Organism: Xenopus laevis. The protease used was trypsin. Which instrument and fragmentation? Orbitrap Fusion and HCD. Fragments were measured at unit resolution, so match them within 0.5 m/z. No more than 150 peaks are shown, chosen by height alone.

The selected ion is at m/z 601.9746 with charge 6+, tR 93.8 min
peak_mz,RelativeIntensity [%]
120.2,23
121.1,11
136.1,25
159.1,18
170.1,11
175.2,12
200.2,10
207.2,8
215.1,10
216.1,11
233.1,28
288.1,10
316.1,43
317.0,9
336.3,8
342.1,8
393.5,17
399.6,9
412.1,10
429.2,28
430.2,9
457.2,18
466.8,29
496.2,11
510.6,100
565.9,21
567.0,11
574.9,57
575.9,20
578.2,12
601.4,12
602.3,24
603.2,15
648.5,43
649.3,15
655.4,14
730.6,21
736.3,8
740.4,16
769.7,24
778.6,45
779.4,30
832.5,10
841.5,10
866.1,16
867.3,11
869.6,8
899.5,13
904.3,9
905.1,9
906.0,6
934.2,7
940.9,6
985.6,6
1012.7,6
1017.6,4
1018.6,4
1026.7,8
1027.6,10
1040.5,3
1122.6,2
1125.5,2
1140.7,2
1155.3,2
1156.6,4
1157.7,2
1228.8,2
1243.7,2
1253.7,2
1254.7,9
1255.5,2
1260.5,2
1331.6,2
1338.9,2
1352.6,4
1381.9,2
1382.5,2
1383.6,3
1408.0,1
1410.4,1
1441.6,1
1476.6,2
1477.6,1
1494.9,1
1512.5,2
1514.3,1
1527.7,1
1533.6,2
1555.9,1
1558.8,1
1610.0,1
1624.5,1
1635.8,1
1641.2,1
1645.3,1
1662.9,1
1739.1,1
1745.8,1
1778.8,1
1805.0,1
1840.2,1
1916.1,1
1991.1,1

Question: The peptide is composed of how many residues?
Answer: The peptide has 29 residues.

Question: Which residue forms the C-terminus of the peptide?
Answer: Arginine, written R.

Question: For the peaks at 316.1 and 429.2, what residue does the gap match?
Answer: Here the gap is 113.1, a match for leucine or isoleucine (L/I) with its residue mass of 113.1.

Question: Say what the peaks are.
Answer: imm(F) = 120.2, imm(Y) = 136.1, imm(W) = 159.1, y1 = 175.2, b3 2+ = 215.1, a2 = 288.1, b2 = 316.1, y6 2+ = 393.5, b3 = 429.2, b3 iso1 = 430.2, y7 2+ = 466.8, y8 2+ = 510.6, y9 2+ = 574.9, y10 2+ = 648.5, y5-NH3 = 655.4, y18 3+ = 769.7, y12 2+ = 778.6, y20 3+ = 832.5, y21 3+ = 866.1, a7 = 869.6, y14 2+ = 899.5, y22 3+ = 904.3, b8 = 1012.7, b17 2+ = 1026.7, b19 2+ = 1156.6

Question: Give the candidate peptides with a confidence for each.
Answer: WELLQQVDTSTRTHNLEPYFESFINNLRR (prob. 0.99)

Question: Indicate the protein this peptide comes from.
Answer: Keratin, type II cytoskeletal 1 (KRT1, P04264, Homo sapiens), residues 212 to 240.